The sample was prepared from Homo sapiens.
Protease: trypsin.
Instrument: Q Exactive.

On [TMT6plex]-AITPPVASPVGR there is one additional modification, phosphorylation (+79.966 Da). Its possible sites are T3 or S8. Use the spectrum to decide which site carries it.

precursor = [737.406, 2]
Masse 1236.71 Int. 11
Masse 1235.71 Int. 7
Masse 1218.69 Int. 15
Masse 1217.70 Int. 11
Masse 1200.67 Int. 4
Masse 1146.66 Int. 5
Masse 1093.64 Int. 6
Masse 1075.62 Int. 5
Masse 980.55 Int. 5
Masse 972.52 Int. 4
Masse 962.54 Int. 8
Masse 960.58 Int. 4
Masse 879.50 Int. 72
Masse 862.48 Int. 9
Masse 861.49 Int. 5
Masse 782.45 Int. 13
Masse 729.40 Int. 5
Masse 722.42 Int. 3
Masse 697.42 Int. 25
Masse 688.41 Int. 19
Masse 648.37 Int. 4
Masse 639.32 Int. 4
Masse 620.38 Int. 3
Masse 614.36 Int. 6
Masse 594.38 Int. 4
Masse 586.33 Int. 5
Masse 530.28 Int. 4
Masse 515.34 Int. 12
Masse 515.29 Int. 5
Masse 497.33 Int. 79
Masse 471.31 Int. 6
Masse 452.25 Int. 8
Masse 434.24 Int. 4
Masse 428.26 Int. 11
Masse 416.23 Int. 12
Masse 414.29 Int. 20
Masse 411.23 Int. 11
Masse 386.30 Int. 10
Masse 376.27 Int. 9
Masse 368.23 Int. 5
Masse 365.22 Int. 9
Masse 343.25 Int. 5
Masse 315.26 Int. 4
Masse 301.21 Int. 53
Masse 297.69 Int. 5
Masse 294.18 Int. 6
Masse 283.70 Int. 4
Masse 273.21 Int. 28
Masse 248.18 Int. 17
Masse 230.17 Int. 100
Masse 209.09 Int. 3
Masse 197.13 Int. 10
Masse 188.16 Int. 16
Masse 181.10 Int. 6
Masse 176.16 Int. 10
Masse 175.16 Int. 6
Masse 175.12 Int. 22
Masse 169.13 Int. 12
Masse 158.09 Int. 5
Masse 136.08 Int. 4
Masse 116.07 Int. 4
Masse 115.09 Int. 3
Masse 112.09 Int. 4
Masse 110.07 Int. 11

The peptide is [TMT6plex]-AIT[Phospho]PPVASPVGR, with the modification on T3. ion(s): y6 at 586.33, y8 at 782.45 and y9 at 879.50 | fits: T3 | does not fit: S8.

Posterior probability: 0.99
Ions assigned: 230.17 -> whole tag, 497.33 -> b3-H3PO4, 879.50 -> y9, 301.21 -> b1, 273.21 -> a1, 175.12 -> y1, 414.29 -> b2, 688.41 -> p-H3PO4^2+, 782.45 -> y8, 169.13 -> internal PV-CO, 428.26 -> y4, 411.23 -> y4-NH3, 197.13 -> internal PV, 386.30 -> a2, 862.48 -> y9-NH3, 365.22 -> internal PPVA, 452.25 -> internal PPVAS, 962.54 -> y10-H3PO4, 294.18 -> internal PPV, 1075.62 -> y11-H3PO4, 586.33 -> y6, 861.49 -> y9-H2O, 158.09 -> y1-NH3, 515.29 -> y5, 594.38 -> b4-H3PO4, 112.09 -> R-NH3 immonium